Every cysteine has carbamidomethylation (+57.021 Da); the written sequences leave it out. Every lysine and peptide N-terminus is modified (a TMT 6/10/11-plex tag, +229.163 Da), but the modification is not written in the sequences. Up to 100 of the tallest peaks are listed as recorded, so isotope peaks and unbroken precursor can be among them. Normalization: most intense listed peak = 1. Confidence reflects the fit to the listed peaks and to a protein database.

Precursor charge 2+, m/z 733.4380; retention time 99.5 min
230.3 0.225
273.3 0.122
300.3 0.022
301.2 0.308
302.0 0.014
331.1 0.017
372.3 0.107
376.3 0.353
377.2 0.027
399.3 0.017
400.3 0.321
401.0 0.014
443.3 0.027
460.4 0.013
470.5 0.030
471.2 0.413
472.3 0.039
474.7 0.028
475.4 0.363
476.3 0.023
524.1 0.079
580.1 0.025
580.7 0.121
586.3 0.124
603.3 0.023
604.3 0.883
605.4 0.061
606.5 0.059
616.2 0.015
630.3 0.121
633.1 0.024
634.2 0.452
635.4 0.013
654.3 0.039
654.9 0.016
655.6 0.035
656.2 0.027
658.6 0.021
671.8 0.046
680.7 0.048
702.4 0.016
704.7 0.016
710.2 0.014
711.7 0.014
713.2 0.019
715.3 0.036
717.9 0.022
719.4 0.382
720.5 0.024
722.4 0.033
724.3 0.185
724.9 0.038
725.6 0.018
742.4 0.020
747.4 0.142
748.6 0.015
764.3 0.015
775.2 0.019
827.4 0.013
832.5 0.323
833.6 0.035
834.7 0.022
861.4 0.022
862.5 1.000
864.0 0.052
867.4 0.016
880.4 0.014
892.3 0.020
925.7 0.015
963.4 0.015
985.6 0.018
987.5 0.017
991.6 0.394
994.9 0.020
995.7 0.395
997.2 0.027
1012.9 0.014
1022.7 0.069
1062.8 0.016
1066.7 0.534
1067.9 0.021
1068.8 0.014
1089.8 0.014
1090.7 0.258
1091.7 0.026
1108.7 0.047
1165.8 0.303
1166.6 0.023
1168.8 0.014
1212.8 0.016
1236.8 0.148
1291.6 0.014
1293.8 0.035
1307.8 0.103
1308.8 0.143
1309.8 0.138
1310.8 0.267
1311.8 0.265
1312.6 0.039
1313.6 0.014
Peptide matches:
#1 AVAYLN(deam)EVK: confident
Molecular formula: C62[13C]8H114N12[15N]2O19
Monoisotopic mass: 1464.8594 Da
Bond coverage: 8 of 8
Order not shown by the fragments: none
What each peak is:
376.3  y1+ +K
475.4  y2+ +V
604.3  y3+ +E
719.4  y4+ +N(deam)
832.5  y5+ +L
995.7  y6+ +Y
1066.7  y7+ +A
1165.8  y8+ +V
301.2  b1+ +A
400.3  b2+ +V
471.2  b3+ +A
634.2  b4+ +Y
747.4  b5+ +L
862.5  b6+ +N(deam)
991.6  b7+ +E
1090.7  b8+ +V
586.3  y3-H2O+
273.3  a1+
372.3  a2+
443.3  a3+
724.3  prec-H2O++
377.2  y1+ 13C
472.3  b3+ 13C
476.3  y2+ 13C
605.4  y3+ 13C
635.4  b4+ 13C
720.5  y4+ 13C
748.6  b5+ 13C
833.6  y5+ 13C
1091.7  b8+ 13C
1166.6  y8+ 13C

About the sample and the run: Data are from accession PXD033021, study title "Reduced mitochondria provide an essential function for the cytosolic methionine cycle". Sample: Paratrimastix pyriformis. The proteins had been digested by trypsin. Spectra from Orbitrap Fusion, fragmentation method CID. Fragment tolerance: 0.5 m/z.